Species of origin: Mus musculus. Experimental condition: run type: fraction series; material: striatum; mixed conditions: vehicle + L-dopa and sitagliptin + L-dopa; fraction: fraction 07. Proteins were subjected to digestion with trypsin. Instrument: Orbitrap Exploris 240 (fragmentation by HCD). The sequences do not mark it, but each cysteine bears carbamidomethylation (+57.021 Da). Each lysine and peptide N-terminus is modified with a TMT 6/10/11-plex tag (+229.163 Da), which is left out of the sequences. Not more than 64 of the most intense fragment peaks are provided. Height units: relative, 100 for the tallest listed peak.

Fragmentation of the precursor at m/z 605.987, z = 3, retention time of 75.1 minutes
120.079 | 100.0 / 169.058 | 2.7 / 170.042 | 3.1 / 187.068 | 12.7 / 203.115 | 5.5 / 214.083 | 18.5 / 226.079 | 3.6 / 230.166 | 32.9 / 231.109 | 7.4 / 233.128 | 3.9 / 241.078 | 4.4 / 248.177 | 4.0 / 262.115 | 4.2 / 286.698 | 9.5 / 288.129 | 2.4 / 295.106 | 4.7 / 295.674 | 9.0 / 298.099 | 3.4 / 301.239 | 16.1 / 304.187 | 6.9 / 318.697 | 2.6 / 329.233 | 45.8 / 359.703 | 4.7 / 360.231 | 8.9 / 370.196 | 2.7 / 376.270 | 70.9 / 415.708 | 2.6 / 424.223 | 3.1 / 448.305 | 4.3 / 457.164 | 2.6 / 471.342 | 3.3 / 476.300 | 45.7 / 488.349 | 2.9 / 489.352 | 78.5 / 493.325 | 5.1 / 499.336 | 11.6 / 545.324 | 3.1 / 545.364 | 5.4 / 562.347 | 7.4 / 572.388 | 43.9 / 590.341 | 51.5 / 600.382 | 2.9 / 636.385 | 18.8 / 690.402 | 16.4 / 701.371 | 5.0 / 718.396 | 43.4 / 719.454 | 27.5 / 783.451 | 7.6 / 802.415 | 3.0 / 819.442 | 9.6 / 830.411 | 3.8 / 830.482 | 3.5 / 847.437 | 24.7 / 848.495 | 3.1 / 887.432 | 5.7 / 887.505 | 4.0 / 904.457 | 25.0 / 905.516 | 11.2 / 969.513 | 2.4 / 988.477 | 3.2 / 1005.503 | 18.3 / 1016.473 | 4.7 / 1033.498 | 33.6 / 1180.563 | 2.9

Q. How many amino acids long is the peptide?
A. The peptide has 11 residues.

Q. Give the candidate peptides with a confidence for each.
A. VFNQEGEFM[Oxidation]LK, 0.99

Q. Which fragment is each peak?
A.
376.270,y1
489.352,y2
636.385,y3
318.697,y3^2
783.451,y4
969.513,y6
329.233,b1
476.300,b2
590.341,b3
718.396,b4
847.437,b5
904.457,b6
1033.498,b7
1180.563,b8
471.342,y2-18
572.388,y3-64
286.698,y3-64^2
719.454,y4-64
848.495,y5-64
905.516,y6-64
701.371,b4-17
830.411,b5-17
887.432,b6-17
1016.473,b7-17
301.239,a1
448.305,a2
562.347,a3
690.402,a4
819.442,a5
1005.503,a7
169.058,internal EG-18
187.068,internal EG
262.115,internal FN
295.106,internal FM[Oxidation]
120.079,immonium F
230.166,cleaved tag

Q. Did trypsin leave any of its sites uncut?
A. No.

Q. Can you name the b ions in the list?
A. b1, b2, b3, b4, b5, b6, b7 and b8.